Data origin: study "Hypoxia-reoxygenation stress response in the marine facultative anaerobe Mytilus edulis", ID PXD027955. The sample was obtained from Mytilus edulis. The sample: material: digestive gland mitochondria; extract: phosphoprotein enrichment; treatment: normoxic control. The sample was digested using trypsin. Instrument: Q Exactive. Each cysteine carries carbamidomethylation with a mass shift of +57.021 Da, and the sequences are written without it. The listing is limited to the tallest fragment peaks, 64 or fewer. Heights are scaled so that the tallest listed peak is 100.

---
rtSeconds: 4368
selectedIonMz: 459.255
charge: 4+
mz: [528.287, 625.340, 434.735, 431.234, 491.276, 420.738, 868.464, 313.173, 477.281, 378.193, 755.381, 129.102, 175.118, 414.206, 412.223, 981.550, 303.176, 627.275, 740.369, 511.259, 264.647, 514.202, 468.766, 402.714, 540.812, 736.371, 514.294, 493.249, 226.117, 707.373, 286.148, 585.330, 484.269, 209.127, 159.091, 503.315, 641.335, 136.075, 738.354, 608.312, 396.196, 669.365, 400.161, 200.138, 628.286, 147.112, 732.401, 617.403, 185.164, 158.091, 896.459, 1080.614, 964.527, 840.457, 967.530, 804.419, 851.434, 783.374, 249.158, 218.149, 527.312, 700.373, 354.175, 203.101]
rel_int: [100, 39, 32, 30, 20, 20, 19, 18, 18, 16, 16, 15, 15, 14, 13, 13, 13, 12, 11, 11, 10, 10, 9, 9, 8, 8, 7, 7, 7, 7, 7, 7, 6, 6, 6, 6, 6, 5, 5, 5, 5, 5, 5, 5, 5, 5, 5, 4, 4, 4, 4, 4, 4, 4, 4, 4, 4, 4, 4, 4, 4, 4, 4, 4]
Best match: LKDFHNLLVEPPQQR, probable
PTMs: none
Elemental formula: C83H132N24O23
Share of listed intensity explained: 65%
Cleavages seen: 10 of 14
Assigned peaks: y1-NH3 158.091; y1 175.118; int(PQ) 226.117; y4^2 264.647; y2-NH3 286.148; y2 303.176; y5^2 313.173; int(PQQ) 354.175; b6^2 378.193; int(DFH) 400.161; y3-NH3 414.206; y3 431.234; b7^2 434.735; b8^2 491.276; y4-NH3 511.259; int(DFHN) 514.202; y4 528.287; b9^2 540.812; y5-NH3 608.312; y5 625.340; b5 641.335; y6-H2O 736.371; b6-NH3 738.354; b6 755.381; b7-NH3 851.434; b7 868.464; b8-NH3 964.527; b8 981.550; b9 1080.614